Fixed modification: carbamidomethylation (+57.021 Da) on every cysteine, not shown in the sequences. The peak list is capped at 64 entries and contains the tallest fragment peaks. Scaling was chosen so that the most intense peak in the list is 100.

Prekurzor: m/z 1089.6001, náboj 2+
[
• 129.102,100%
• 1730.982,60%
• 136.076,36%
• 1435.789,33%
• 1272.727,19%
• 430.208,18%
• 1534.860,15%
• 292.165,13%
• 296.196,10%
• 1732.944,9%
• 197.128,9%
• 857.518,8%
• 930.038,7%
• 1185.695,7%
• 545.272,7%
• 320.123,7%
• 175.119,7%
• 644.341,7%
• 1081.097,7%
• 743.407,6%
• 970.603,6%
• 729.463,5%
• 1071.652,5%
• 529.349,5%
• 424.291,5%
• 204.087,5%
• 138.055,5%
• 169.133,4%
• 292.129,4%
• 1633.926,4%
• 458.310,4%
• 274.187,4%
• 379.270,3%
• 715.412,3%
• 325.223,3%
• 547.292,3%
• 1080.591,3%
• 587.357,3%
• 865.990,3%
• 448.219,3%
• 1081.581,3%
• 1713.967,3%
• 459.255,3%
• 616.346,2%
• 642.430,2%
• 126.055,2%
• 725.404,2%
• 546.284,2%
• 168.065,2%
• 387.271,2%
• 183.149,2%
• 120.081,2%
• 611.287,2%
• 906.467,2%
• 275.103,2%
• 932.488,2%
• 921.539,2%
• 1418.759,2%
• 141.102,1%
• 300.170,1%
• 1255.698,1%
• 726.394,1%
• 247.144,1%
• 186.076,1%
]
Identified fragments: 136.076 [Imm-Y], 169.133 [internal PV-CO], 175.119 [y1], 197.128 [internal PV], 274.187 [y2], 292.129 [a2], 292.165 [internal YK], 296.196 [internal PVV], 320.123 [b2], 325.223 [internal KPV], 387.271 [y3], 424.291 [internal KPVV], 430.208 [b3-H2O], 448.219 [b3], 458.310 [y4], 529.349 [y5], 545.272 [b4], 616.346 [a5], 642.430 [y6], 644.341 [b5], 715.412 [a6], 725.404 [b6-H2O], 729.463 [y7], 743.407 [b6], 857.518 [y8], 865.990 [y16²⁺], 906.467 [b7], 930.038 [y17²⁺], 970.603 [y9], 1071.652 [y10], 1080.591 [p-H2O²⁺], 1081.097 [p-H2O²⁺ 13C], 1185.695 [y11], 1255.698 [y12-NH3], 1272.727 [y12], 1418.759 [y13-NH3], 1435.789 [y13], 1534.860 [y14], 1633.926 [y15], 1713.967 [y16-NH3], 1730.982 [y16]
What it could be:
1) [Formyl]-QYKPVVYSNTIQSLAAIVR - moderate
2) QYK[Formyl]PVVYSNTIQSLAAIVR - very weak
Source protein: Guanine nucleotide-binding protein G(o) subunit alpha (Gnao1, P18872) | Residues: 68-86

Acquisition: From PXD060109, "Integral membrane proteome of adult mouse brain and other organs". The sample analysed here came from Mus musculus. Sample conditions: genotype: wild type; material: forebrain; extract: integral membrane fraction (carbonate-extracted); time: adult. Protein digestion was performed with trypsin.